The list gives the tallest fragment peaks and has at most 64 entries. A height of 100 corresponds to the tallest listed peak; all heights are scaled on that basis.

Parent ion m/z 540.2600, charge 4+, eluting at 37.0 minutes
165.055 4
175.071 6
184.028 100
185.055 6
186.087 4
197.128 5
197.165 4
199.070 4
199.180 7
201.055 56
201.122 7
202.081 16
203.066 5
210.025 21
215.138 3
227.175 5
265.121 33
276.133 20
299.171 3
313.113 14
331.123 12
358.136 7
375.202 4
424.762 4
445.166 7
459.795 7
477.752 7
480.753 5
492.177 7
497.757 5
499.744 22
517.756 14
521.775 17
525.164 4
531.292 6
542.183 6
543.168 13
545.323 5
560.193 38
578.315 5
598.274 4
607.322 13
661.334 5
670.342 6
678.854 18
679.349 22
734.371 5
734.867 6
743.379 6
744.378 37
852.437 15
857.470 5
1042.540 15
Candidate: DSQNDIESNINAIHSMNKK - 99%
Modified residues: none; Elemental formula: C87H144N28O34S; Mass error: -0.5 ppm; Share of listed intensity explained: 40%; Cleavages seen: 11 of 18; Neutral mass: 2157.011 Da; Stretches of unproven order: D1-S2, S8-N9, N11-A12, S15-K19
What each peak is:
ion	m/z
a2	175.071
b2-H2O	185.055
b2	203.066
internal INA	299.171
b3-H2O	313.113
b3	331.123
internal QND	358.136
b4	445.166
y9²⁺	521.775
b5-H2O	542.183
b5-NH3	543.168
b5	560.193
y10²⁺	578.315
y5	607.322
y12-NH3²⁺	670.342
y12²⁺	678.854
y12²⁺ 13C	679.349
y13-H2O²⁺	734.371
y13-NH3²⁺	734.867
y13²⁺	743.379
y6	744.378
y7	857.470
y9	1042.540

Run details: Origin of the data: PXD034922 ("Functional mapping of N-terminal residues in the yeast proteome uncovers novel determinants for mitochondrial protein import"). The biological source of the sample is Saccharomyces cerevisiae. Sample details: strain: BY4741; material: cells; genotype: MAK3-protein A tagged; treatment: bait Mak3p (NatC); extract: IgG affinity purification of translating ribosomes (sel-TRAP). Protein cleavage by trypsin. Recorded with HCD fragmentation (instrument: Q Exactive).